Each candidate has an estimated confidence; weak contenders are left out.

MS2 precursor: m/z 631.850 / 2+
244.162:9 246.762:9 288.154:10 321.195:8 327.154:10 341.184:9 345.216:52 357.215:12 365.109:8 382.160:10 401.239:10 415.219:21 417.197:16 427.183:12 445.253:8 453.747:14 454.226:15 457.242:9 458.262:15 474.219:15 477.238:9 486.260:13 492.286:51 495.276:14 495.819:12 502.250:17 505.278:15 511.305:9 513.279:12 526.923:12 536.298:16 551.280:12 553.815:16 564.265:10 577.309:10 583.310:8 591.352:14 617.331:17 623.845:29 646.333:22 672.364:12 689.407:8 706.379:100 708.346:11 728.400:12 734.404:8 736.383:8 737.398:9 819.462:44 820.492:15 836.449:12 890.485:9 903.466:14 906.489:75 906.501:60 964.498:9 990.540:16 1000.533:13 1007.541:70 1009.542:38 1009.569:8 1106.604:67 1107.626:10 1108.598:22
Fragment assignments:
244.162 y2
288.154 int VTS
345.216 y3
357.215 b4
401.239 int VTSL
415.219 int SLDV
417.197 int TSLD
453.747 y8++
492.286 y4
495.276 y9-H2O++
553.815 y10++
591.352 y5
672.364 b7
706.379 y6
819.462 y7
906.489 y8
1007.541 y9
1106.604 y10
Potential peptides:
  GVVTSLDVFTPK (confidence 90%)
Modifications: none; Elemental formula: C58H95N13O18; Calculated monoisotopic mass: 1261.6918 Da; Bond coverage: 9 of 11; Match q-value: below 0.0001; Precursor neutral mass: 1261.685 Da; Order not shown by the fragments: G1-V2, P11-K12

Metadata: Sample source (organism): Brucella abortus. Experimental condition: material: cell lysate; extract: Strep-tag affinity pull-down of MpcA (MagStrep XT beads). The sample was digested using trypsin. Acquisition instrument: timsTOF Pro.